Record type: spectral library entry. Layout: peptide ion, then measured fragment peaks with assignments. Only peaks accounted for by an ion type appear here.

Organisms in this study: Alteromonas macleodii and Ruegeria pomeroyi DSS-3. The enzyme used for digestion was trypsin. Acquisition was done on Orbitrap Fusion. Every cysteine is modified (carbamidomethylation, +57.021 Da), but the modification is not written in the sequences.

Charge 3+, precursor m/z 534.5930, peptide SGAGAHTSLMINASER
m/z=158.092, I=118 = y(1)-17
m/z=159.076, I=94 = internal AS
m/z=175.119, I=538 = y(1)
m/z=186.087, I=52 = internal NA
m/z=217.082, I=108 = internal SE
m/z=223.108, I=53 = y(4)-17^2
m/z=228.134, I=139 = internal IN
m/z=304.161, I=125 = y(2)
m/z=374.164, I=46 = y(3)-17
m/z=391.194, I=217 = y(3)
m/z=481.218, I=56 = b(6)
m/z=559.241, I=213 = y(5)-17
m/z=576.272, I=999 = y(5)
m/z=582.266, I=53 = b(7)
m/z=651.278, I=53 = b(8)-18
m/z=669.291, I=163 = b(8)
m/z=689.355, I=414 = y(6)
m/z=764.367, I=260 = b(9)-18
m/z=782.378, I=400 = b(9)
m/z=820.396, I=133 = y(7)
m/z=895.412, I=57 = b(10)-18
m/z=913.418, I=422 = b(10)
Confidence: high

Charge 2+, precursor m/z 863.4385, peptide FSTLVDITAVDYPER
m/z=171.113, I=112 = internal AV
m/z=175.119, I=243 = y(1)
m/z=185.165, I=58 = internal LV-28
m/z=187.144, I=137 = internal TL-28
m/z=197.128, I=66 = internal TL-18
m/z=201.123, I=101 = internal DI-28
m/z=207.113, I=48 = a(2)
m/z=213.160, I=64 = internal LV
m/z=215.138, I=137 = internal TL
m/z=217.097, I=127 = b(2)-18
m/z=229.118, I=72 = internal DI
m/z=235.107, I=80 = b(2)
m/z=284.160, I=104 = internal STL-18
m/z=286.139, I=52 = internal AVD
m/z=302.171, I=48 = internal STL
m/z=318.144, I=674 = b(3)-18
m/z=328.187, I=87 = internal LVD
m/z=336.155, I=181 = b(3)
m/z=384.187, I=148 = y(3)-17
m/z=421.245, I=123 = a(4)
m/z=429.232, I=63 = internal TLVD
m/z=431.230, I=172 = b(4)-18
m/z=449.242, I=108 = b(4)
m/z=564.277, I=999 = y(4)
m/z=663.335, I=57 = b(6)
m/z=679.303, I=210 = y(5)
m/z=778.372, I=178 = y(6)
m/z=849.410, I=268 = y(7)
m/z=950.456, I=699 = y(8)
m/z=1063.542, I=338 = y(9)
m/z=1160.554, I=57 = y(10)-18
m/z=1178.566, I=912 = y(10)
m/z=1277.636, I=495 = y(11)
m/z=1390.730, I=99 = y(12)
Confidence: high

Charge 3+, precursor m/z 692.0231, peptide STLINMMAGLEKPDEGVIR
m/z=161.092, I=147 = a(2)
m/z=171.076, I=212 = b(2)-18
m/z=171.113, I=80 = internal GL
m/z=175.119, I=537 = y(1)
m/z=187.144, I=308 = internal TL-28
m/z=189.087, I=339 = b(2)
m/z=197.128, I=88 = internal TL-18
m/z=199.180, I=508 = internal LI-28
m/z=213.086, I=72 = internal PD
m/z=215.138, I=184 = internal TL
m/z=218.096, I=170 = internal NM-28
m/z=227.175, I=341 = internal LI
m/z=228.134, I=198 = internal IN
m/z=242.150, I=129 = internal AGL
m/z=246.090, I=200 = internal NM
m/z=284.160, I=832 = b(3)-18
m/z=302.172, I=254 = b(3)
m/z=377.131, I=166 = internal NMM
m/z=444.292, I=145 = y(4)
m/z=573.336, I=323 = y(5)
m/z=606.829, I=157 = y(11)^2
m/z=607.332, I=197 = y(11)^2+i
m/z=642.346, I=200 = y(12)^2
m/z=773.390, I=194 = y(14)^2
m/z=785.414, I=999 = y(7)
m/z=830.411, I=329 = y(15)^2
m/z=830.915, I=529 = y(15)^2+i
m/z=886.947, I=197 = y(16)^2
m/z=913.508, I=259 = y(8)
m/z=943.495, I=149 = y(17)^2
m/z=1042.556, I=301 = y(9)
m/z=1212.656, I=341 = y(11)
m/z=1283.691, I=303 = y(12)
Confidence: fairly high

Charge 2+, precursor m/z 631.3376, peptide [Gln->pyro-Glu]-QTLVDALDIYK
m/z=157.134, I=56 = internal AL-28
m/z=159.076, I=39 = internal DA-28
m/z=185.129, I=36 = internal AL
m/z=185.164, I=238 = internal LV-28
m/z=187.071, I=217 = internal DA
m/z=187.107, I=47 = internal VD-28
m/z=187.144, I=34 = internal TL-28
m/z=197.128, I=43 = internal TL-18
m/z=201.123, I=192 = internal LD-28
m/z=213.086, I=55 = b(2)
m/z=213.160, I=40 = internal LV
m/z=215.101, I=75 = internal VD
m/z=215.139, I=57 = internal TL
m/z=229.119, I=153 = internal LD
m/z=286.140, I=49 = internal VDA
m/z=292.166, I=52 = y(2)-18
m/z=298.177, I=46 = a(3)
m/z=300.155, I=293 = internal DAL
m/z=308.160, I=360 = b(3)-18
m/z=310.175, I=667 = y(2)
m/z=326.171, I=338 = b(3)
m/z=328.186, I=105 = internal LVD
m/z=342.203, I=47 = internal LDI
m/z=397.244, I=241 = a(4)
m/z=415.182, I=614 = internal DALD
m/z=423.259, I=252 = y(3)
m/z=425.241, I=256 = b(4)
m/z=538.287, I=264 = y(4)
m/z=540.265, I=119 = b(5)
m/z=611.304, I=47 = b(6)
m/z=651.371, I=254 = y(5)
m/z=722.405, I=402 = y(6)
m/z=837.437, I=999 = y(7)
m/z=936.504, I=228 = y(8)
Confidence: high

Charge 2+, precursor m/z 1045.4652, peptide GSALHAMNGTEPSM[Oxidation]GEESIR
m/z=175.118, I=248 = y(1)
m/z=181.107, I=70 = internal HA-28
m/z=198.087, I=142 = b(3)-18
m/z=209.103, I=254 = internal HA
m/z=216.098, I=236 = b(3)
m/z=251.149, I=76 = internal LH
m/z=322.186, I=114 = internal ALH
m/z=375.234, I=232 = y(3)
m/z=438.245, I=549 = a(5)
m/z=448.227, I=80 = b(5)-18
m/z=466.240, I=999 = b(5)
m/z=504.275, I=241 = y(4)
m/z=509.280, I=90 = a(6)
m/z=537.277, I=827 = b(6)
m/z=668.321, I=96 = b(7)
m/z=690.336, I=143 = y(6)
m/z=782.352, I=118 = b(8)
m/z=849.381, I=200 = y(16)-64^2
m/z=881.378, I=260 = y(16)^2
m/z=957.464, I=246 = y(9)-64
m/z=1013.465, I=452 = p-64^2
m/z=1021.473, I=247 = y(9)
m/z=1036.958, I=326 = p-17^2
m/z=1069.470, I=103 = b(11)
m/z=1086.496, I=108 = y(10)-64
m/z=1489.652, I=597 = y(14)-64
m/z=1553.664, I=202 = y(14)
m/z=1560.701, I=524 = y(15)-64
m/z=1624.679, I=388 = y(15)
Confidence: fairly high
Alternatives: GSALHAM[Oxidation]NGTEPSMGEESIR, very low